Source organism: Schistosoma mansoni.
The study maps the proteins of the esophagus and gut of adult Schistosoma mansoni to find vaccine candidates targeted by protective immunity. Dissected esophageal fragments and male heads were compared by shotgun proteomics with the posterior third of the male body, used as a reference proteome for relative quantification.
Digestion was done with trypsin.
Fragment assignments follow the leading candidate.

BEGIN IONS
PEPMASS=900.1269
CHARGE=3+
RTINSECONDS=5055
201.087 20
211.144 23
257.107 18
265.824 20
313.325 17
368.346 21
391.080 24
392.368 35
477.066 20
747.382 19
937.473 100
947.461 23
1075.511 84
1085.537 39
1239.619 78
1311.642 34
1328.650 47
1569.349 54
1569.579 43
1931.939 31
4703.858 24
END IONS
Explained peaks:
1239.619,y11
747.382,b6
947.461,b8 +AE
1075.511,b9 +Q
1328.650,b12-H2O
Possible peptides: {"RIQDSFAEQLASIPEFSDLGSIFK": "60%", "something unlisted": "40%"}
Measured neutral mass: 2697.359 Da